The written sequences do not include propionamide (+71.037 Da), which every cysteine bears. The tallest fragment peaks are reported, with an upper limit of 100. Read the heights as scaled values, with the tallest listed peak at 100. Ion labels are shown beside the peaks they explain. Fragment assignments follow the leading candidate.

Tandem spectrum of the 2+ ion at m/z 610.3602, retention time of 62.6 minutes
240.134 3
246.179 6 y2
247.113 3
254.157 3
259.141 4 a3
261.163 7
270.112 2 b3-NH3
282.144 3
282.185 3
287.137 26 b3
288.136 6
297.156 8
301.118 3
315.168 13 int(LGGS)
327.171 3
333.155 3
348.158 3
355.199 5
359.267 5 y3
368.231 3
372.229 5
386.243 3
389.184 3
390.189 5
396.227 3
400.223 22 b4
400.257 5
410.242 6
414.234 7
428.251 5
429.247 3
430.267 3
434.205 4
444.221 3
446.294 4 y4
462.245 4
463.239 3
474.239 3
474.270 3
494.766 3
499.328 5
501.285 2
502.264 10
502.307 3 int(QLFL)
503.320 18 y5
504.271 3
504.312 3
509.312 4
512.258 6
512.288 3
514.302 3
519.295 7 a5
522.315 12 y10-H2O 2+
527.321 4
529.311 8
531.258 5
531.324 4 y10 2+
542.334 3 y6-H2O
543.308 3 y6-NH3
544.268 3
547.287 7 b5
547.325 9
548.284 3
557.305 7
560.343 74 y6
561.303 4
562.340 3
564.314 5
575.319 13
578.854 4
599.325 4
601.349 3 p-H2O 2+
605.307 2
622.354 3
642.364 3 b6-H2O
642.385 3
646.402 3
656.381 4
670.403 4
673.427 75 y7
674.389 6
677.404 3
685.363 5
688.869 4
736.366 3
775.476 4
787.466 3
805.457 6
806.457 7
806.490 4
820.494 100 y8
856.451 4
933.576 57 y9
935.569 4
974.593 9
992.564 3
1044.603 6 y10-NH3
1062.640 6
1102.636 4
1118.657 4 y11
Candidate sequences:
* TGQLFLGGSIVK [high]
Modified residues: none
Molecular formula: C56H94N14O16
Monoisotopic mass: 1218.6972 Da
Share of listed intensity explained: 58%
Bond coverage: 10 of 11
Protein's organism: Homo sapiens
Observed mass: 1218.706 Da
Order taken from the database: V11-K12

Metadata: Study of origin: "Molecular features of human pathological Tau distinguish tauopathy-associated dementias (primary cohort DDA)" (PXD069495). Sample organism: Homo sapiens. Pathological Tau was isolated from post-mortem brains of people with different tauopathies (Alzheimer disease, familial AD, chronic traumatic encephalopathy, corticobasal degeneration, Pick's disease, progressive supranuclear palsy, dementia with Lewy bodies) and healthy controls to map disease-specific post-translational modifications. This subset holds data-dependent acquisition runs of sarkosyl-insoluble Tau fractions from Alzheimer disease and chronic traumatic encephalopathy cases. Conditions of this sample: material: cerebral cortex; clinical group: Alzheimer disease; extract: sarkosyl-insoluble fraction. The protease here was trypsin. The mass spectrometer was timsTOF Pro.